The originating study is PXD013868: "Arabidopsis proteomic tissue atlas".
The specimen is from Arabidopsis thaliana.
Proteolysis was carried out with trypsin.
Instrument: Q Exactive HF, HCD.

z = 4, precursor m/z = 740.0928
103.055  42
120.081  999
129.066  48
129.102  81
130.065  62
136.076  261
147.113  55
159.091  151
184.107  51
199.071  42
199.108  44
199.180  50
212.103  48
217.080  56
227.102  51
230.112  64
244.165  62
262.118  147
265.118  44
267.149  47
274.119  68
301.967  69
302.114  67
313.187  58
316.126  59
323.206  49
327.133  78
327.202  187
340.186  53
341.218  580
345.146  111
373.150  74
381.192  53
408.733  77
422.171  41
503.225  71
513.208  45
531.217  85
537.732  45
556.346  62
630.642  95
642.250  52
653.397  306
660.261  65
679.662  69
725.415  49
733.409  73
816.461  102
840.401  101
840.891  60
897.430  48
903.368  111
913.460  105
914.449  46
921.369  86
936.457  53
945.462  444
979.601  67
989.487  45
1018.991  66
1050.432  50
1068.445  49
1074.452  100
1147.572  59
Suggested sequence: AGTDWEGGFFPLTM[Oxidation]HFSEDYPSKPPK
Reliability: almost certain, 99%
Next best: none found
PTMs: oxidation on M14; Mass error: +1.5 ppm; Explained intensity: 83%; Backbone bonds with an ion: 15 of 25; Protein's organism: Arabidopsis thaliana
Peak assignments:
ion	m/z
Imm-F	120.081
b2	129.066
y1-H2O	129.102
Imm-Y	136.076
y1	147.113
Imm-W	159.091
int(TD-H2O)	199.071
b3-H2O	212.103
int(TD)	217.080
b3	230.112
y2	244.165
int(GGF)	262.118
int(DW-CO)	274.119
int(DW)	302.114
int(PSK)	313.187
int(WE)	316.126
y3-H2O	323.206
b4-H2O	327.133
y6^2	327.202
y3	341.218
b4	345.146
int(WEG)	373.150
y7^2	408.733
a5	503.225
b5-H2O	513.208
b5	531.217
y5	556.346
y16^3	630.642
b6-H2O	642.250
y6	653.397
b6	660.261
y17^3	679.662
y7	816.461
y14^2	840.401
b9-H2O	903.368
y16-CH4SO^2	913.460
y8-NH3	914.449
b9	921.369
y16-H2O^2	936.457
y16^2	945.462
y17^2	1018.991
b10-H2O	1050.432
b10	1068.445
y10	1147.572